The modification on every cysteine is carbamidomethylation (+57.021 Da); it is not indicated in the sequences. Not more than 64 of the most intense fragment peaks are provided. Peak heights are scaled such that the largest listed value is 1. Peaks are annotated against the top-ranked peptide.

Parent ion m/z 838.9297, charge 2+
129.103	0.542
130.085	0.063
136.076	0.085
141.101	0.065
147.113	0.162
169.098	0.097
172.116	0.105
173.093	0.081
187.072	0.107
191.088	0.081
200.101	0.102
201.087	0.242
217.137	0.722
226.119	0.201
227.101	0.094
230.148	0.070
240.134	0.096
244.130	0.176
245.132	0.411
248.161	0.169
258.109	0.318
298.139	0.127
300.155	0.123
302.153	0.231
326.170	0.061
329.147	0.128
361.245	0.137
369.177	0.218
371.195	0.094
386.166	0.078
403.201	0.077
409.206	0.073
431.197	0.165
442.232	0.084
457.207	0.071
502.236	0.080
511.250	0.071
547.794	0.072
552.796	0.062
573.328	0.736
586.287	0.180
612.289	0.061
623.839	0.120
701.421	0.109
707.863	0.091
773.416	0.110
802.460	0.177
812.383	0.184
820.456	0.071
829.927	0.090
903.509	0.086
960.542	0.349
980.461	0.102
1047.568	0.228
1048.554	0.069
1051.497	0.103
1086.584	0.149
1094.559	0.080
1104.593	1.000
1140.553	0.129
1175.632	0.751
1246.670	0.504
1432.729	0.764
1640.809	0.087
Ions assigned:
147.113	y1
248.161	y2
361.245	y3
573.328	y5
701.421	y6
802.460	y7
903.509	y8
960.542	y9
1047.568	y10
1104.593	y11
552.796	y11(2+)
1175.632	y12
1246.670	y13
623.839	y13(2+)
1432.729	y15
773.416	y16(2+)
245.132	b2
302.153	b3
431.197	b4
502.236	b5
129.103	y1-H2O
130.085	y1-NH3
230.148	y2-H2O
1086.584	y11-H2O
707.863	y15-H2O(2+)
612.289	b7-H2O
217.137	a2
403.201	a4
829.927	precursor-H2O(2+)
173.093	internal EA-CO
187.072	internal GE
200.101	internal AAG
201.087	internal EA
258.109	internal GEA
300.155	internal LGE
326.170	internal PDL
329.147	internal GEAA
371.195	internal LGEA
442.232	internal TKPD
Likeliest peptide: MLGEAAGSGTTKPDLTK
ID confidence: 0.99
Not ruled out: none found
Precursor mass error: -0.1 ppm | Explained intensity: 78% | Backbone bonds with an ion: 15 of 16 | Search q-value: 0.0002 | Precursor neutral mass: 1675.845 Da | Order not shown by the fragments: P13-D14

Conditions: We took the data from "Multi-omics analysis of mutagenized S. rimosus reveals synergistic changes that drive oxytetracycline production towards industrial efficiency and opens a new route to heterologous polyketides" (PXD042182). The sample is from Streptomyces rimosus subsp. rimosus. Conditions of this sample: material: cells. Cleaved with trypsin. Measured on Q Exactive HF. Multiply charged fragments may be listed at their singly charged m/z, since the data were charge-deconvoluted.